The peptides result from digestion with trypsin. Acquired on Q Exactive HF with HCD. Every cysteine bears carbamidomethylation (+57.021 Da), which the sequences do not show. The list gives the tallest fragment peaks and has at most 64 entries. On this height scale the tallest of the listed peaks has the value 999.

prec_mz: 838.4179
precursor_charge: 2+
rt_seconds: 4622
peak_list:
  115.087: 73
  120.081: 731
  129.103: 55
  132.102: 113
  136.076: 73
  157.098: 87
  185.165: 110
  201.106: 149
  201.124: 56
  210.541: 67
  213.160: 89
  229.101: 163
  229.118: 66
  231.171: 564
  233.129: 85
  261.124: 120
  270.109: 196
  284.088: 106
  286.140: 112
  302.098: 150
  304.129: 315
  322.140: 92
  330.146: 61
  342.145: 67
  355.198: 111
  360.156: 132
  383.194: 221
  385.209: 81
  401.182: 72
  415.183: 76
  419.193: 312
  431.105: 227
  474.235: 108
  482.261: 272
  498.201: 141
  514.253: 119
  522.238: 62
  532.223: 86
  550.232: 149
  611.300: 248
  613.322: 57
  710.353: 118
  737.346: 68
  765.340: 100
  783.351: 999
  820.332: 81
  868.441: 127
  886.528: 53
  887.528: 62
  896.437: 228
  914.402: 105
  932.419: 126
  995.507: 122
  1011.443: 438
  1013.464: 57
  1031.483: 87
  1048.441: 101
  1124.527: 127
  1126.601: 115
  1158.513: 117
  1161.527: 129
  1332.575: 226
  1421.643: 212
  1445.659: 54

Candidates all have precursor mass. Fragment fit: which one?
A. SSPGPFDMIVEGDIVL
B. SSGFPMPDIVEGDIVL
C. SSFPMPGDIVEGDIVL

(C)
The number of matched b and y ions is 6 for A, 6 for B and 10 for C.

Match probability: 0.99
Assigned peaks:
mz,ion
132.102,y1
231.171,y2
1126.601,y11
322.140,b3
419.193,b4
550.232,b5
932.419,b9
1031.483,b10
1332.575,b13
1445.659,b14
213.160,y2-H2O
304.129,b3-H2O
401.182,b4-H2O
532.223,b5-H2O
914.402,b9-H2O
522.238,a5
270.109,int PGD
284.088,int EGD-H2O
286.140,int GDI
302.098,int EGD
383.194,int PGDI
385.209,int GDIV
415.183,int EGDI
482.261,int PGDIV
498.201,int PMPGD
611.300,int PGDIVE
120.081,Imm-F